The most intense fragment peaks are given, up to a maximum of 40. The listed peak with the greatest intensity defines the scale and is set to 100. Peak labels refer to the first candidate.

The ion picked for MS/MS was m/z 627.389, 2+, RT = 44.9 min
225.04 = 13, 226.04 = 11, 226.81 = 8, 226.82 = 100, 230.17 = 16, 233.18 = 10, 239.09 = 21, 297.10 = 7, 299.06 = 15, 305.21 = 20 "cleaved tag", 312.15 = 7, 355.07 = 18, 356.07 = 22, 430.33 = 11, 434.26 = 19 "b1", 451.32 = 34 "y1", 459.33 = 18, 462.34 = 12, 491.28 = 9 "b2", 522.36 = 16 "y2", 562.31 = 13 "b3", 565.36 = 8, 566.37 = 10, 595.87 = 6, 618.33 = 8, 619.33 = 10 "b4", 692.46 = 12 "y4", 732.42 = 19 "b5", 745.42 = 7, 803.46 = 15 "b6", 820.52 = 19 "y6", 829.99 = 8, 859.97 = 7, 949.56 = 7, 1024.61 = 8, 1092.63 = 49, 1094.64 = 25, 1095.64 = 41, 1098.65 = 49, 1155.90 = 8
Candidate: [TMTpro]-EGAGLAK[TMTpro] (99%)
PTMs: a TMTpro tag on the N-terminus and a TMTpro tag on K7
Formula: C43[13C]14H98N10[15N]4O16
Bonds covered: 6 of 6
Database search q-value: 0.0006
Protein: Putative K(+)-stimulated pyrophosphate-energized sodium pump (ppa, Q6MMC1)
Species: Bdellovibrio bacteriovorus
Precursor neutral mass: 1252.763 Da

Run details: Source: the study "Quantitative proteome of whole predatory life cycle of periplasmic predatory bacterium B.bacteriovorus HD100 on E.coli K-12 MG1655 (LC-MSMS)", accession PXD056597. The sample was taken from Bdellovibrio bacteriovorus HD100. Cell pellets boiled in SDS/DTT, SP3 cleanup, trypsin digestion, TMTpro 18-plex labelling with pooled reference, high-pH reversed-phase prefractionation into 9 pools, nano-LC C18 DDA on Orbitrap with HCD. Experimental condition: strain: HD100 and K-12 MG1655; material: cell pellet; genotype: wild type; medium: Ca/HEPES buffer. Digest: trypsin. Which instrument? Orbitrap Fusion Lumos.